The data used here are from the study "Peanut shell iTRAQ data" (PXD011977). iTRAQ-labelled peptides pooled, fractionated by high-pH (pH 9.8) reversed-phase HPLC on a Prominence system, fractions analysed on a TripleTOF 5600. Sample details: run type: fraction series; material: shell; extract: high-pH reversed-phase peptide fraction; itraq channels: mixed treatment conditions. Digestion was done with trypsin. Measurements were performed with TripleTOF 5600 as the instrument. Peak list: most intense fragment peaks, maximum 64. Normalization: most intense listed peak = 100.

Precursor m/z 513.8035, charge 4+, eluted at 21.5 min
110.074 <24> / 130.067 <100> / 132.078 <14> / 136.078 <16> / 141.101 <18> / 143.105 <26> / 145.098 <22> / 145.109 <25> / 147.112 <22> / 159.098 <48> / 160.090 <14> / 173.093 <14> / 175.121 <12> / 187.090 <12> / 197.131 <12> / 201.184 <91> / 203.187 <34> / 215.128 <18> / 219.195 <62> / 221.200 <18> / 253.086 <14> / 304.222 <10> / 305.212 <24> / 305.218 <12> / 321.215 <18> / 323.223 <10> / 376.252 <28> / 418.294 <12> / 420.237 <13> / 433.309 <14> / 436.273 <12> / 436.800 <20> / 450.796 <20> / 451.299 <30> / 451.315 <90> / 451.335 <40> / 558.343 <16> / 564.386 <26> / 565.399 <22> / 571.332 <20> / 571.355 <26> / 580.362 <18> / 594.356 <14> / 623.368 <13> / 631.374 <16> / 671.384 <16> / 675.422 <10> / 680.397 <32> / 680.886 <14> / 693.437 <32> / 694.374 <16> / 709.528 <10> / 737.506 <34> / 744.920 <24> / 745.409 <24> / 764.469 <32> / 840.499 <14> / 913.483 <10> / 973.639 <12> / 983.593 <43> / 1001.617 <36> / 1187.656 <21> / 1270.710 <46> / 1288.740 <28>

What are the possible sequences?
[iTRAQ8plex]-K[iTRAQ8plex]YTWTAEIK[iTRAQ8plex]
How sure: 0.99
Other candidates: none found

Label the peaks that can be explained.
imm(Y) = 136.078, cleaved tag = 305.212, b2²⁺ = 450.796, y1 = 451.315, b4²⁺ = 594.356, b6-H2O²⁺ = 671.384, y3-H2O = 675.422, b6²⁺ = 680.397, y3 = 693.437, a1 = 709.528, b1 = 737.506, b7²⁺ = 744.920, y4 = 764.469, a3 = 973.639, b3-H2O = 983.593, b3 = 1001.617, b5-H2O = 1270.710, b5 = 1288.740

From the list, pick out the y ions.
y1, y3 and y4.